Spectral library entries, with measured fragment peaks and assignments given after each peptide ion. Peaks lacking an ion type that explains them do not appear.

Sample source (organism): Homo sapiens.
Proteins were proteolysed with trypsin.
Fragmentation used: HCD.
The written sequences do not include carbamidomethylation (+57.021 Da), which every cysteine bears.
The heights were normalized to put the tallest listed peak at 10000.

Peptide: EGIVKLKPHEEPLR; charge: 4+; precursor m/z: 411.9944
(110.0720 504) (imm(H));(169.0618 802) (b2-H2O);(175.1198 3428) (y1);(193.1325 2426) (y3^2+);(228.1719 880) (internal VK);(235.1200 1569) (internal PH);(242.1870 680) (internal KL);(288.2038 1633) (y2);(363.2160 818) (internal KPH);(368.2288 476) (y3-NH3);
(370.2827 545) (internal KLK);(381.2163 634) (b4-H2O);(385.2573 10000) (y3);(390.7054 1145) (y6^2+);(407.4904 6299) (prec-H2O^4+);(407.7412 5454) (prec-NH3^4+);(416.2489 1810) (y10^3+);(430.2256 664) (y7-H2O^2+);(439.2318 3662) (y7^2+);(449.2713 2681) (y11^3+);
(476.3012 1119) (internal LKPH);(486.9682 564) (y12^3+);(492.8055 5386) (b9-H2O^2+);(496.2896 810) (y4-H2O);(505.9742 1583) (y13^3+);(514.3011 1998) (y4);(557.3282 1488) (b10-H2O^2+);(559.8223 1974) (y9^2+);(621.8502 648) (b11-H2O^2+);(623.8696 1512) (y10^2+);
(643.3440 2291) (y5);(780.4031 516) (y6);(877.4553 1875) (y7)
Estimated probability: 99%

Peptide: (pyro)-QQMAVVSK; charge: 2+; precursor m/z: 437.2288
(101.0717 770) (imm(Q));(104.0535 4722) (imm(M));(129.1025 10000) (y1-H2O);(130.0864 4248) (y1-NH3);(147.1130 6704) (y1);(212.1017 1765) (a2);(216.1337 1052) (y2-H2O);(223.0715 3743) (b2-NH3);(234.1452 7578) (y2);(240.0978 4783) (b2);
(302.1539 1263) (internal MAV);(333.2134 5503) (y3);(343.1412 724) (a3);(371.1377 4409) (b3);(432.2804 1385) (y4);(442.1728 893) (b4);(503.3206 2869) (y5);(634.3612 604) (y6)
Estimated probability: 99%